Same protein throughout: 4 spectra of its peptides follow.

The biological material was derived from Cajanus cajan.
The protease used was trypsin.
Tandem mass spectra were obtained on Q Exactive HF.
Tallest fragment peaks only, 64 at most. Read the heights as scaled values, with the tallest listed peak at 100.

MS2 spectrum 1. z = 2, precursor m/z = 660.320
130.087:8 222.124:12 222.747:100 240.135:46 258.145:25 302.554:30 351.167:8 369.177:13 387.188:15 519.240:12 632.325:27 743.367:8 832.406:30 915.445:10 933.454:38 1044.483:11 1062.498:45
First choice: EKETAELNEEK, confident
Explained peaks: {"y1-NH3": 130.087, "b2-H2O": 240.135, "b2": 258.145, "b3-H2O": 369.177, "b3": 387.188, "y4": 519.240, "y5": 632.325, "y7": 832.406, "b8": 915.445, "y8": 933.454, "b9": 1044.483, "y9": 1062.498}

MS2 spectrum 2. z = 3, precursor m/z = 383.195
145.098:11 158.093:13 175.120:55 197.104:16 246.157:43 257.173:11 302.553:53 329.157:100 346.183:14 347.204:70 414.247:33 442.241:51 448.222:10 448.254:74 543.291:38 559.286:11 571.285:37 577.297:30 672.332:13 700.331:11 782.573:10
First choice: GRDIEETTAR, confident
Explained peaks: {"y1-NH3": 158.093, "y1": 175.120, "b2-NH3": 197.104, "y2": 246.157, "b3": 329.157, "y3": 347.204, "a4": 414.247, "b4": 442.241, "y4": 448.254, "a5": 543.291, "y5-H2O": 559.286, "b5": 571.285, "y5": 577.297, "a6": 672.332, "b6": 700.331}

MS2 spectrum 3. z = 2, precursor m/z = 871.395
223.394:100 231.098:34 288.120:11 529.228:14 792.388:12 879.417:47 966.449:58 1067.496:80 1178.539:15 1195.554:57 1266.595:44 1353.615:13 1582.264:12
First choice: TEGTSAQTSSSSETNVR, confident
Explained peaks: {"b2": 231.098, "b3": 288.120, "b6-H2O": 529.228, "y7": 792.388, "y8": 879.417, "y9": 966.449, "y10": 1067.496, "y11-NH3": 1178.539, "y11": 1195.554, "y12": 1266.595, "y13": 1353.615}

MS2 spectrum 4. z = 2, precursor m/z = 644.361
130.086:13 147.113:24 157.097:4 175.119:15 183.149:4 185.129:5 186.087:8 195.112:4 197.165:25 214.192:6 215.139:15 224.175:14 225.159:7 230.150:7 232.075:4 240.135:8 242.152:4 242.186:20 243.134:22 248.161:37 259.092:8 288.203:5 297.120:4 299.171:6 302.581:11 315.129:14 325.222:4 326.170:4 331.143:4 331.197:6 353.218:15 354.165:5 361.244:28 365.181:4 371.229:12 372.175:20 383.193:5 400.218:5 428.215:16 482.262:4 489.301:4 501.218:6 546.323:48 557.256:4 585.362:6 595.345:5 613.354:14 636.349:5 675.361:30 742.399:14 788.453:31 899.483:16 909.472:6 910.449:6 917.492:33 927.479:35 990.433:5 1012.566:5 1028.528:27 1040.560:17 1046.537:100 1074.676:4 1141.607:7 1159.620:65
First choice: KLEEIEGQLTK, confident
Explained peaks: {"y1-NH3": 130.086, "y1": 147.113, "int. GQ": 186.087, "a2": 214.192, "int. LT": 215.139, "b2-H2O": 224.175, "b2-NH3": 225.159, "y2-H2O": 230.150, "int. QL": 242.152, "b2": 242.186, "int. LE": 243.134, "y2": 248.161, "int. EE": 259.092, "int. EGQ-H2O": 297.120, "int. GQL": 299.171, "int. EGQ": 315.129, "b3-H2O": 353.218, "int. LEE-H2O": 354.165, "y3": 361.244, "b3": 371.229, "int. LEE": 372.175, "int. GQLT": 400.218, "int. IEGQ": 428.215, "b4-H2O": 482.262, "y4": 489.301, "int. EEIE": 501.218, "y5": 546.323, "a5": 585.362, "b5-H2O": 595.345, "b5": 613.354, "y6": 675.361, "b6": 742.399, "y7": 788.453, "y8-H2O": 899.483, "b8-H2O": 909.472, "b8-NH3": 910.449, "y8": 917.492, "b8": 927.479, "a9": 1012.566, "y9-H2O": 1028.528, "b9": 1040.560, "y9": 1046.537, "b10": 1141.607, "y10": 1159.620}

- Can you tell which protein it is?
  Laminin-like protein epi-1 (KK1_021686, A0A151TM15).

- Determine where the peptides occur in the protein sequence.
  GRDIEETTAR (317-326), EKETAELNEEK (494-504), KLEEIEGQLTK (626-636), TEGTSAQTSSSSETNVR (812-828).

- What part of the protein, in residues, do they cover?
  In residues: 49 of 859, or 6%.